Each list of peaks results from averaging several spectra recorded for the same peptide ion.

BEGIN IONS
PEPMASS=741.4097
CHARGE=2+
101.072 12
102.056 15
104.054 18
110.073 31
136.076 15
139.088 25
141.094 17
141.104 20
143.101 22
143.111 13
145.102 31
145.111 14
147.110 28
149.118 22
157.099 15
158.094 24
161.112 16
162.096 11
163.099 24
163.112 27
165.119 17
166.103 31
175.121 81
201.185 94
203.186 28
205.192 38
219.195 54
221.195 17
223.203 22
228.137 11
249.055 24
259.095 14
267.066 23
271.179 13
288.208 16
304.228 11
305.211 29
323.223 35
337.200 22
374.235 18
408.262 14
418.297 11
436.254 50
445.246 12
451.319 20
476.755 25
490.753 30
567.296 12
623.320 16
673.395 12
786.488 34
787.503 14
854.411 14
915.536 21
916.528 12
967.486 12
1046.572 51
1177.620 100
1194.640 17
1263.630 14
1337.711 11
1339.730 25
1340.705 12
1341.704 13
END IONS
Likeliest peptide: (+304.21)-MMEGTLVQIR
Certainty: 99%
Lower-ranked matches: -
Mods: an iTRAQ 8-plex tag on the N-terminus
Chemical formula: C56[13C]7H112N17[15N]O18S2
Calculated monoisotopic mass: 1480.8049 Da
From protein: Fumarate reductase flavoprotein subunit (frdA, P00363)
Position in protein: 176-185
Order taken from the database: G4-T5, V7-Q8
Fragment ions: 175.121 = y(1); 288.208 = y(2); 786.488 = y(7); 915.536 = y(8); 1046.572 = y(9); 436.254 = b(1); 567.296 = b(2); 854.411 = b(5); 967.486 = b(6); 1194.640 = b(8); 158.094 = y(1)-NH3; 271.179 = y(2)-NH3; 1177.620 = b(8)-NH3; 408.262 = a(1); 101.072 = Q immonium; 102.056 = E immonium; 104.054 = M immonium; 305.211 = cleaved tag; 787.503 = y(7) 13C; 916.528 = y(8) 13C

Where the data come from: The biological material was derived from Escherichia coli. Fragmentation = HCD.